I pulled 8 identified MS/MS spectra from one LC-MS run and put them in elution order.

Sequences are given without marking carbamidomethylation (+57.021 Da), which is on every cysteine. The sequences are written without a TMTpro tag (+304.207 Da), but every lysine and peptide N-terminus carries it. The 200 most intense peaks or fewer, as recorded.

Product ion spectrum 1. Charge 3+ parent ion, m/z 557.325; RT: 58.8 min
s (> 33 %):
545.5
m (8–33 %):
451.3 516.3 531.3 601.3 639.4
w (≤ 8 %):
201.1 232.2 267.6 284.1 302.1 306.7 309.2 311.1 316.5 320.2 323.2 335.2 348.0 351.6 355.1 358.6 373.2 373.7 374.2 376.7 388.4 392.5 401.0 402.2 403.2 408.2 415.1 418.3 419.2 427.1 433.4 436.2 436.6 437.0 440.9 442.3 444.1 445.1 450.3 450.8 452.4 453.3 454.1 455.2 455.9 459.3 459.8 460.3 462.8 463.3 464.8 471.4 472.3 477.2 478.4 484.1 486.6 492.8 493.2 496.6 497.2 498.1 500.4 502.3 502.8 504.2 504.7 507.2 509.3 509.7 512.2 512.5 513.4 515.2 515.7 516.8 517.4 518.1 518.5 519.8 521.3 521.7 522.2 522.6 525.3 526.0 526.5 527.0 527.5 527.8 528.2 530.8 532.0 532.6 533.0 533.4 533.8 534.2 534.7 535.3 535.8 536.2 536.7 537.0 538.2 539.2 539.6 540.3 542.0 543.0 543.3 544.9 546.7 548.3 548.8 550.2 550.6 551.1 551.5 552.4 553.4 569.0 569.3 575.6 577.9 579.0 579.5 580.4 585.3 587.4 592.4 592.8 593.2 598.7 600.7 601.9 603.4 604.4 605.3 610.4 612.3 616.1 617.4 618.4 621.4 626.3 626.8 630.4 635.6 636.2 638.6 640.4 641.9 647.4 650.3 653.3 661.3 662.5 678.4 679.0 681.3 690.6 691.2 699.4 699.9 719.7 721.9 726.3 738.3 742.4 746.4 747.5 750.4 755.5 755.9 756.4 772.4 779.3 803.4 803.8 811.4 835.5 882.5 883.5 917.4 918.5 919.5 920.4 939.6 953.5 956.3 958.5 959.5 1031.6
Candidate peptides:
#1 NVVEGDISTK 90%
Mods: only the fixed ones | Molecular formula: C60[13C]14H126N14[15N]4O24 | Monoisotopic mass: 1668.9543 Da | Order taken from the database: N1-V3, G5-D6
Ions assigned:
y1+: 451.3
y2+: 552.4
y3+: 639.4
b3+: 617.4
b4+: 746.4
b6+: 918.5
b6++: 459.8
b7++: 516.3
b9++: 610.4
b9-H2O++: 601.3
y1+ isotope: 452.4
y2+ isotope: 553.4
b3+ isotope: 618.4
y3+ isotope: 640.4
b4+ isotope: 747.5
b6+ isotope: 919.5

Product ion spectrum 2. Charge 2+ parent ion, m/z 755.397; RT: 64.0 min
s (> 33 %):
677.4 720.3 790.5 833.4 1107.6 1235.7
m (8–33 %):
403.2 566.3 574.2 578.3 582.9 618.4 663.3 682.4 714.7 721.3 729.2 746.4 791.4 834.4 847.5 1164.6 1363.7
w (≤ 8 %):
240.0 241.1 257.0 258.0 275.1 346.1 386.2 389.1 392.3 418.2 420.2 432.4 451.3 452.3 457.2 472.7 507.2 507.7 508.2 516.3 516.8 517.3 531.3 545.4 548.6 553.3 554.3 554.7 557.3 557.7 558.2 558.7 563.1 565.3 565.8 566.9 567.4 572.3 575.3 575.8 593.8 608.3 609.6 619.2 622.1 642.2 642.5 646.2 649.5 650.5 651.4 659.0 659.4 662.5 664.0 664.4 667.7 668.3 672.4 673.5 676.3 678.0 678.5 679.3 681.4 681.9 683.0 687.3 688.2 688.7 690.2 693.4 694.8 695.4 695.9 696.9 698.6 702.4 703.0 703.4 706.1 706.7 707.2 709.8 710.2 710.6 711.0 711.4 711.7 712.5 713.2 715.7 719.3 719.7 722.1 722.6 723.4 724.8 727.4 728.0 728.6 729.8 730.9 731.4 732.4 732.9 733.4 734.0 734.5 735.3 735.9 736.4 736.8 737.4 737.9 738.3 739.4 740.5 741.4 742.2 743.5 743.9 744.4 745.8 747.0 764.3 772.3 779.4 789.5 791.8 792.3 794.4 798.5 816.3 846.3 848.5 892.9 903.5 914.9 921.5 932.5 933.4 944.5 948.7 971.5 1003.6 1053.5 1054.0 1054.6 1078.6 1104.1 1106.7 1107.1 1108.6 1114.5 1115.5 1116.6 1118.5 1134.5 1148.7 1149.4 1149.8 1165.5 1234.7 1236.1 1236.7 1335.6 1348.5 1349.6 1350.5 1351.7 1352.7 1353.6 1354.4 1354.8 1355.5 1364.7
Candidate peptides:
#1 SDAVLGPYGAQQ 99%
Mods: only the fixed ones | Molecular formula: C60[13C]7H105N15[15N]2O22 | Monoisotopic mass: 1508.7796 Da | Order taken from the database: none
Ions assigned:
y2+: 275.1
y3+: 346.1
y4+: 403.2
y5+: 566.3
y6+: 663.3
y7+: 720.3
y8+: 833.4
y9+: 932.5
y11+: 1118.5
b1+: 392.3
b2+: 507.2
b3+: 578.3
b4+: 677.4
b5+: 790.5
b6+: 847.5
b8+: 1107.6
b9+: 1164.6
b10+: 1235.7
b11+: 1363.7
y2-H2O+: 257.0
y6-NH3+: 646.2
y8-NH3+: 816.3
precursor-H2O++: 746.4
y7+ isotope: 721.3
b5+ isotope: 791.4
y8+ isotope: 834.4
b6+ isotope: 848.5
y9+ isotope: 933.4
b8+ isotope: 1108.6
b9+ isotope: 1165.5
b11+ isotope: 1364.7

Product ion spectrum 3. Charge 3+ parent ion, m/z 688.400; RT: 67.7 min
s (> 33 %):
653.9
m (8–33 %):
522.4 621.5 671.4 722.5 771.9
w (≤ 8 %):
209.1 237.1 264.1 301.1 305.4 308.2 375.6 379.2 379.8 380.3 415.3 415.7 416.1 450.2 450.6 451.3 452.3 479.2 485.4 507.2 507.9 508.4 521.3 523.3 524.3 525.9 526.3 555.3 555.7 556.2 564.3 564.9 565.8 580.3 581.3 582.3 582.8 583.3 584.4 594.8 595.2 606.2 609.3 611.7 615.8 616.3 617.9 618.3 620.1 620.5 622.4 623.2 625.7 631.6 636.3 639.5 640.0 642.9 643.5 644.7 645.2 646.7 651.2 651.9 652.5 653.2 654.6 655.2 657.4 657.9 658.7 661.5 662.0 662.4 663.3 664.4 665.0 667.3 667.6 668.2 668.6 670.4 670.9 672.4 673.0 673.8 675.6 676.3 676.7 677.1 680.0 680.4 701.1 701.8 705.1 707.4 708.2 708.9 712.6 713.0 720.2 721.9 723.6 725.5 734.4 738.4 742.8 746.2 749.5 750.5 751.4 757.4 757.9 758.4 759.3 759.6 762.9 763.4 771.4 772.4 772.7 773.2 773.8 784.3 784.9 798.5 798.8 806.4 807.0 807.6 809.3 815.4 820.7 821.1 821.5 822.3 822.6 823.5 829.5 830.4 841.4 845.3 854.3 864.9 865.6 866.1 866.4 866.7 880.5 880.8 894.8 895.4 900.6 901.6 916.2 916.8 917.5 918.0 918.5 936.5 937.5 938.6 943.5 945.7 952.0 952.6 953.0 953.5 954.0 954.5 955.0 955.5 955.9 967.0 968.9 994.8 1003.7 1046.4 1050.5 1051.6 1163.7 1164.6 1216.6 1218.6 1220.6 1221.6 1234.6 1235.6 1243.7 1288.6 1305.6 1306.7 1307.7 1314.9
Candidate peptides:
#1 FQAVAN[+0.9840]NLAAHVAK 95%
Mods: deamidation on N6 | Molecular formula: C81[13C]14H153N21[15N]4O25 | Monoisotopic mass: 2062.1821 Da | Order taken from the database: F1-V4, N7-L8
Ions assigned:
y1+: 451.3
y2+: 522.4
y3+: 621.5
y4+: 758.4
y4++: 379.8
y8++: 564.3
b4+: 750.5
b5+: 821.5
b6+: 936.5
b8++: 582.3
b10+: 1305.6
b10++: 653.9
b11++: 721.9
b12++: 771.9
y2+ isotope: 523.3
y3+ isotope: 622.4
b4+ isotope: 751.4
y4+ isotope: 759.3
b6+ isotope: 937.5

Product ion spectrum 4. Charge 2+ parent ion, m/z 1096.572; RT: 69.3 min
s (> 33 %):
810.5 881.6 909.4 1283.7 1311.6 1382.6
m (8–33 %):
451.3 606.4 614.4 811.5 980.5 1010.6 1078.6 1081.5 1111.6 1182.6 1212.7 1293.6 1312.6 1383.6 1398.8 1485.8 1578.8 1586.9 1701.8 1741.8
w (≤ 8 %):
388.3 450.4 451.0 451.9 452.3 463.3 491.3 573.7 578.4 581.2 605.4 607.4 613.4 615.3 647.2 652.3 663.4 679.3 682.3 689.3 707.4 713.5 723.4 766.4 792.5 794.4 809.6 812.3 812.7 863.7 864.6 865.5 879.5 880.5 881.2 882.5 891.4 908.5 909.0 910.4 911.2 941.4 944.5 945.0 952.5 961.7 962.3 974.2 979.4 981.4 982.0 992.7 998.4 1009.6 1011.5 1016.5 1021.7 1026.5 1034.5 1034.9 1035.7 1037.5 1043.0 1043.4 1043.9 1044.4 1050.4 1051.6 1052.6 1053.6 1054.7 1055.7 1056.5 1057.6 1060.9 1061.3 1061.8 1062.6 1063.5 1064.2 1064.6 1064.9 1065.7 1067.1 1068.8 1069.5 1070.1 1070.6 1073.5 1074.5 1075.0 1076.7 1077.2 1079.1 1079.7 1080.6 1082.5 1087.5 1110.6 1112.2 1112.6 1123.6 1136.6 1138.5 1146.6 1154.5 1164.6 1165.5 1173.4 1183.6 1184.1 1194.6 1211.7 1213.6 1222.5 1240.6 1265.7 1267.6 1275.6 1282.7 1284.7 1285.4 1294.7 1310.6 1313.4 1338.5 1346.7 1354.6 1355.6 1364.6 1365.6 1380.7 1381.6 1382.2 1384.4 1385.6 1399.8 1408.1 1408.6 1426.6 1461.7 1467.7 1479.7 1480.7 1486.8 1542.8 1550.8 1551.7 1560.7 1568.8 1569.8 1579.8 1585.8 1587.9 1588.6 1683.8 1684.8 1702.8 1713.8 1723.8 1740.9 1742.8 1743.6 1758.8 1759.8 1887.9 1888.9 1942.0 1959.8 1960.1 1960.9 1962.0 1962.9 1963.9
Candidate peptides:
#1 WDTSDATTEAPVYK 99%
Mods: only the fixed ones | Molecular formula: C86[13C]14H152N18[15N]4O32 | Monoisotopic mass: 2191.1294 Da | Order taken from the database: none
Ions assigned:
y1+: 451.3
y2+: 614.4
y3+: 713.5
y4+: 810.5
y5+: 881.6
y6+: 1010.6
y7+: 1111.6
y8+: 1212.7
y9+: 1283.7
y10+: 1398.8
y11+: 1485.8
y12+: 1586.9
y13+: 1701.8
b1+: 491.3
b2+: 606.4
b3+: 707.4
b4+: 794.4
b5+: 909.4
b6+: 980.5
b7+: 1081.5
b8+: 1182.6
b9+: 1311.6
b10+: 1382.6
b11+: 1479.7
b12+: 1578.8
b13+: 1741.8
y9-H2O+: 1265.7
y10-NH3+: 1381.6
y12-H2O+: 1568.8
b5-H2O+: 891.4
b7-H2O+: 1063.5
b8-H2O+: 1164.6
b9-H2O+: 1293.6
b10-H2O+: 1364.6
b12-H2O+: 1560.7
a10+: 1354.6
a12+: 1550.8
b2+ isotope: 607.4
y2+ isotope: 615.3
y4+ isotope: 811.5
y5+ isotope: 882.5
b5+ isotope: 910.4
b6+ isotope: 981.4
y6+ isotope: 1011.5
b7+ isotope: 1082.5
b8-H2O+ isotope: 1165.5
b8+ isotope: 1183.6
y8+ isotope: 1213.6
y9+ isotope: 1284.7
b9-H2O+ isotope: 1294.7
b9+ isotope: 1312.6
b10-H2O+ isotope: 1365.6
b10+ isotope: 1383.6
y10+ isotope: 1399.8
b11+ isotope: 1480.7
y11+ isotope: 1486.8
b12+ isotope: 1579.8
y12+ isotope: 1587.9
y13+ isotope: 1702.8
b13+ isotope: 1742.8

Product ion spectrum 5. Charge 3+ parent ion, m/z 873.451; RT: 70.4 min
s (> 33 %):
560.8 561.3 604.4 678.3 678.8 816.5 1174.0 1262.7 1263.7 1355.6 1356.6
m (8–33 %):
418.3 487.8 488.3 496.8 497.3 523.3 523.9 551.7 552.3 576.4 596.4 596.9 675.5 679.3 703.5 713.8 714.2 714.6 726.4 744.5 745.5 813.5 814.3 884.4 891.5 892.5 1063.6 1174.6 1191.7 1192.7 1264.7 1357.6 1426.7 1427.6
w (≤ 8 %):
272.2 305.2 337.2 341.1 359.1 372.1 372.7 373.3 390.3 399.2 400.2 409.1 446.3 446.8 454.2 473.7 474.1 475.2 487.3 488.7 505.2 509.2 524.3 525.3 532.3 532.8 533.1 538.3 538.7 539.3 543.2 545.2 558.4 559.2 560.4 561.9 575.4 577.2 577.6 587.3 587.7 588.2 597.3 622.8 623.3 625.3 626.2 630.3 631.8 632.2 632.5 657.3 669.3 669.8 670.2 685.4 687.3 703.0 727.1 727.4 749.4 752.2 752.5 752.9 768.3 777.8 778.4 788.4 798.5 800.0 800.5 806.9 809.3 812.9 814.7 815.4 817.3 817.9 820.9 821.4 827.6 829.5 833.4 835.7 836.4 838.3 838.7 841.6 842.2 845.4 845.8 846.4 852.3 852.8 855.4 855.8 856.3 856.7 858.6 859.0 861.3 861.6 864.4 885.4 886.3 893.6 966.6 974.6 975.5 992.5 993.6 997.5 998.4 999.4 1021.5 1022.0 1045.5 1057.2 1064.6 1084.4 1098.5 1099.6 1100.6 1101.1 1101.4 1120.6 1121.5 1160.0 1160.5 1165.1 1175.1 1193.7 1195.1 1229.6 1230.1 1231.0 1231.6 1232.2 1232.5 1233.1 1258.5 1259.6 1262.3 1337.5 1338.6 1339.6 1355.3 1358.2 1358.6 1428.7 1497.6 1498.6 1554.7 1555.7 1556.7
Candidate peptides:
#1 LSAPAFTAGAAPCTLASTSEHPR via the M+1 peak 99%
Mods: only the fixed ones | Molecular formula: C107[13C]7H182N30[15N]2O36S | Monoisotopic mass: 2616.3291 Da | Order taken from the database: P4-A5, A16-T18, E20-H21, P22-R23
Ions assigned:
y2+: 272.2
y4+: 538.3
y5+: 625.3
y8+: 884.4
y9+: 997.5
y10+: 1098.5
y11+: 1258.5
y12+: 1355.6
y12++: 678.3
y13+: 1426.7
y13++: 713.8
y14++: 749.4
y15+: 1554.7
b1+: 418.3
b2+: 505.2
b3+: 576.4
b5+: 744.5
b6+: 891.5
b7+: 992.5
b7++: 496.8
b8+: 1063.6
b9+: 1120.6
b9++: 560.8
b10+: 1191.7
b10++: 596.4
b11+: 1262.7
b21++: 1174.0
b2-H2O+: 487.3
b3-H2O+: 558.4
b7-H2O+: 974.6
a1+: 390.3
y6+ or b5-H2O+: 726.4
y7+ or y16++: 813.5
b3+ isotope: 577.2
y5+ isotope: 626.2
b5+ isotope: 745.5
y8+ isotope: 885.4
b6+ isotope: 892.5
b7-H2O+ isotope: 975.5
b7+ isotope: 993.6
y9+ isotope: 998.4
b8+ isotope: 1064.6
y10+ isotope: 1099.6
b9+ isotope: 1121.5
b10+ isotope: 1192.7
b11+ isotope: 1263.7

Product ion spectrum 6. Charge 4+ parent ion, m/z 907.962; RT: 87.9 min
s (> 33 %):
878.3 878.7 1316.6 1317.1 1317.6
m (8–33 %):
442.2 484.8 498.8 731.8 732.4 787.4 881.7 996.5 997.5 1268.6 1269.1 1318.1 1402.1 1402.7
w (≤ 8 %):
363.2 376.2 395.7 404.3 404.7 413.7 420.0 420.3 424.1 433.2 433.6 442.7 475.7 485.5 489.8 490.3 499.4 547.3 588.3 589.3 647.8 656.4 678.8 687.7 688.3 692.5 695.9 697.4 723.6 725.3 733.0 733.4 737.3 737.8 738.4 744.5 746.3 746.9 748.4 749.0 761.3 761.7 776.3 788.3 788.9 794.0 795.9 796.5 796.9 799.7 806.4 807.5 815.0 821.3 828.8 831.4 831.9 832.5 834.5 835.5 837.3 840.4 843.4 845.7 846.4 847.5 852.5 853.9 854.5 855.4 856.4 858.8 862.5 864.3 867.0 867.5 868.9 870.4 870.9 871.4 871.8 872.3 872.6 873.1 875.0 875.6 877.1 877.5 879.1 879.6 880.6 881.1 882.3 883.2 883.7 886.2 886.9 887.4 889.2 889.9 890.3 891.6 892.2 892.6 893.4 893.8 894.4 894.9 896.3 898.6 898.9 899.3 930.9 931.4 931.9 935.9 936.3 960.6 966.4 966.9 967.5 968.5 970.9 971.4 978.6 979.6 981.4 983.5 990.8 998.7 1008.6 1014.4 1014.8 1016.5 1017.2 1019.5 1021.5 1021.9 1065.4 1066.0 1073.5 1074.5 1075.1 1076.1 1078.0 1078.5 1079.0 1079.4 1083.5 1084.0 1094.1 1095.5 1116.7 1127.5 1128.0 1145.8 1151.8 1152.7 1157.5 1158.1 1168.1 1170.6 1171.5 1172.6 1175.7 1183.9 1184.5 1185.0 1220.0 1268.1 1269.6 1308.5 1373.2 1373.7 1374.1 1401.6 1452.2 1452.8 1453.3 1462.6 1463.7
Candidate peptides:
#1 APDHTGLPPALVITAEYDPLRDEGEQYAER via the M+1 peak 90%
Mods: only the fixed ones | Molecular formula: C154[13C]7H248N40[15N]2O53 | Monoisotopic mass: 3626.8177 Da | Order taken from the database: P2-D3, P9-V12, I13-D18, P19-R30
Ions assigned:
y12+: 1462.6
y12++: 731.8
y18++: 1078.0
y22++: 1268.6
y23++: 1317.1
y23+++: 878.3
y25++: 1402.1
y26++: 1452.2
b1+: 376.2
b3+: 588.3
b4+: 725.3
b6++: 442.2
b7+: 996.5
b7++: 498.8
b3+ isotope: 589.3
b7+ isotope: 997.5
y12+ isotope: 1463.7

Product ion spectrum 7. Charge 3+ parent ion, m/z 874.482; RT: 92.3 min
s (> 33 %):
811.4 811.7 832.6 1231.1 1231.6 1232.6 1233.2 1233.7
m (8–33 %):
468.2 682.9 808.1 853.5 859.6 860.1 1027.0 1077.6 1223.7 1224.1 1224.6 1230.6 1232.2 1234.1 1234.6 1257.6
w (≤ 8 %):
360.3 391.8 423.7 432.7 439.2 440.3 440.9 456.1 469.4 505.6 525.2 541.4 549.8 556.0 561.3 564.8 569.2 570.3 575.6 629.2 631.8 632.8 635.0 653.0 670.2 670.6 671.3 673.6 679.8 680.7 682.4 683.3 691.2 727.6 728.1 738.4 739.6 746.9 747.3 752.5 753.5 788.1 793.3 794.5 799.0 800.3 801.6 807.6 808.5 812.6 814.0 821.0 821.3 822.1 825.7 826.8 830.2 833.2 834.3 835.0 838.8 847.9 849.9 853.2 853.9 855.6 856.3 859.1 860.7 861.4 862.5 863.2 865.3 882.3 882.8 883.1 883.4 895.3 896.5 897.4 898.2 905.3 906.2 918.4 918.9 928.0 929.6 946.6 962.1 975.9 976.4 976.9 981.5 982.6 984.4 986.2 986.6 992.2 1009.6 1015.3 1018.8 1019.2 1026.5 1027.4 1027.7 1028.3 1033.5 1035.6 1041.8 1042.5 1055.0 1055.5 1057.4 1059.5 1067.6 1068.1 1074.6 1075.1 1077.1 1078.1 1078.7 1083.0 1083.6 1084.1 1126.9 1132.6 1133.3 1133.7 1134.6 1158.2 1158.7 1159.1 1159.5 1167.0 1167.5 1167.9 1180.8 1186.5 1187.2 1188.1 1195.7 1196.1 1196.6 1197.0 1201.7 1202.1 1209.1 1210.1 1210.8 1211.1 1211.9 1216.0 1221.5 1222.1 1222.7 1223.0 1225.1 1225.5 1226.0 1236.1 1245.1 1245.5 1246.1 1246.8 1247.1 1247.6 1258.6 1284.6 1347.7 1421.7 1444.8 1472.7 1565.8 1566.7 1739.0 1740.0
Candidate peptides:
#1 YTPTDVFETLPRPELTPALR via the M+1 peak 99%
Mods: only the fixed ones | Molecular formula: C114[13C]7H191N27[15N]2O35 | Monoisotopic mass: 2619.4233 Da | Order taken from the database: P3-D5, T9-L10, P11-R12, P13-L19
Ions assigned:
y8+: 896.5
y10++: 575.6
y12++: 682.9
y13++: 746.9
y18++: 1027.0
y19++: 1077.1
b1+: 468.2
b2+: 569.2
b5+: 882.3
b6+: 981.5
b8+: 1257.6
b19++: 1224.1
y14-H2O++: 811.7
a1+: 440.3
b1+ isotope: 469.4
b8+ isotope: 1258.6

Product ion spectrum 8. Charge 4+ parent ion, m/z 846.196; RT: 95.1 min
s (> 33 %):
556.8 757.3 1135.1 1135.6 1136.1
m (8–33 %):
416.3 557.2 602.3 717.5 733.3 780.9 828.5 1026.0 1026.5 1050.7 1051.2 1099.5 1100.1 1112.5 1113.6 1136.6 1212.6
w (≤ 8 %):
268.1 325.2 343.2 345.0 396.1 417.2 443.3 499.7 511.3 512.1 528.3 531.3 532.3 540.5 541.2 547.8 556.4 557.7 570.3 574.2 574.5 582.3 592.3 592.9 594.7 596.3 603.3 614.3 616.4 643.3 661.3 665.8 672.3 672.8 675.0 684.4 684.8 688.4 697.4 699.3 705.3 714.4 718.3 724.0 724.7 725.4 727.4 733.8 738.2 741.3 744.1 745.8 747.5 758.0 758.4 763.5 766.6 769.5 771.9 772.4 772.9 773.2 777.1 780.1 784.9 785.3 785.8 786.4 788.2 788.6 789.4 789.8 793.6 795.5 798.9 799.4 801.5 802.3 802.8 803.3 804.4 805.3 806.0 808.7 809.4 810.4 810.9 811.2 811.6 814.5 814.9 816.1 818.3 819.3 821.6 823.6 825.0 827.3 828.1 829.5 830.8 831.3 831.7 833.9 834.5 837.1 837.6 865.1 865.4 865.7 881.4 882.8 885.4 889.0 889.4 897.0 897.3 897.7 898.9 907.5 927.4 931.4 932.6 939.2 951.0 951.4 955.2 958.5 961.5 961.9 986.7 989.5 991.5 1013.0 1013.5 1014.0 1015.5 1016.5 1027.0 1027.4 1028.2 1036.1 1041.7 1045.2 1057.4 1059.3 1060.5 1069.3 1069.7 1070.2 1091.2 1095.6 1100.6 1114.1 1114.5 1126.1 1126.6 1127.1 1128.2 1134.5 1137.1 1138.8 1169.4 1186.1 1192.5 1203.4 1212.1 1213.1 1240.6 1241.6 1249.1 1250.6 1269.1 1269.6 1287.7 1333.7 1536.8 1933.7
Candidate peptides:
#1 LGVPDVLDETPRPVEEFAPGLGADADALGR via the M+1 peak 99%
Mods: only the fixed ones | Molecular formula: C143[13C]7H239N37[15N]2O49 | Monoisotopic mass: 3379.7584 Da | Order taken from the database: L1-V3, P4-E9, T10-V14, L21-G22, A27-R30
Ions assigned:
y4+: 416.3
y5+: 531.3
y6+: 602.3
y7+: 717.5
y8+: 788.2
y10+: 958.5
y11+: 1015.5
y12+: 1112.5
y12++: 556.8
y21++: 1070.2
b3+: 574.2
b14++: 897.0
b15++: 961.5
b16++: 1026.0
b17++: 1100.1
b18++: 1135.6
b20++: 1212.6
y9-H2O+: 827.3
y16-H2O++: 785.8
y4+ isotope: 417.2
y5+ isotope: 532.3
y6+ isotope: 603.3
y7+ isotope: 718.3
y11+ isotope: 1016.5

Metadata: The analysed material came from Streptomyces formicae. Experimental condition: material: whole-cell biomass; medium: SFM agar; time: 5 days growth. The sample was digested using trypsin. Spectra from Orbitrap Eclipse, fragmentation method CID. Expect fragment mass errors of up to 0.5 m/z.